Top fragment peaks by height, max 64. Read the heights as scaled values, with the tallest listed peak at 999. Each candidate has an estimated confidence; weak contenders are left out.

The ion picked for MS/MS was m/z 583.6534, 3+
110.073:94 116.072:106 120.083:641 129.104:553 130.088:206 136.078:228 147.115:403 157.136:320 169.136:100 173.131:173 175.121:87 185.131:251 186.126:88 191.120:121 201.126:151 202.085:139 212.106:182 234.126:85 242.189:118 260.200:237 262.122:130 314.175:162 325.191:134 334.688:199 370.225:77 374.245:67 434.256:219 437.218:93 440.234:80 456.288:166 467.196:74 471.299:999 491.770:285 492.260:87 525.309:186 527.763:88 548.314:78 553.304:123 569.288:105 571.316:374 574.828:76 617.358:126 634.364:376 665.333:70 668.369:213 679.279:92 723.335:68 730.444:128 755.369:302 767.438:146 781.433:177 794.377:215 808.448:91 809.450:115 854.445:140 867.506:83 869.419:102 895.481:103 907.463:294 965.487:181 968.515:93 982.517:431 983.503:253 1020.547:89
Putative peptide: LKVDDPVSNFYPNLK
Probability: 99%
Lower-ranked matches: none
Modifications: none
Formula: C81H125N19O24
Share of listed intensity explained: 56%
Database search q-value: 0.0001
Source protein: Serine hydrolase (RAK27_01975, A0AAW9JZ55)
Protein positions: 167-181
Species: Carnobacterium maltaromaticum
Measured neutral mass: 1747.938 Da
Matched peaks: Imm-F = 120.083, y1-H2O = 129.104, y1-NH3 = 130.088, Imm-Y = 136.078, y1 = 147.115, int SN = 202.085, int PN = 212.106, int NF-CO = 234.126, b2 = 242.189, y2 = 260.200, int NF = 262.122, int PNL = 325.191, b6^2 = 334.688, y3 = 374.245, b4 = 456.288, y4 = 471.299, b5-H2O = 553.304, b5 = 571.316, y5 = 634.364, b6 = 668.369, b7 = 767.438, y6 = 781.433, y7 = 895.481, y8-NH3 = 965.487, b9 = 968.515, y8 = 982.517

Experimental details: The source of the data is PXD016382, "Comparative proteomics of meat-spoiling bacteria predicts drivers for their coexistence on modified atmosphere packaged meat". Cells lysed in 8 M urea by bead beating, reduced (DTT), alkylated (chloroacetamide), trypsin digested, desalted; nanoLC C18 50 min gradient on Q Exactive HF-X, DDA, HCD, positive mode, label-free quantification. Conditions of this sample: material: bacterial cells; medium: meat simulation medium; time: exponential growth phase. The protease used was trypsin. Instrument and fragmentation method: Q Exactive HF-X, HCD.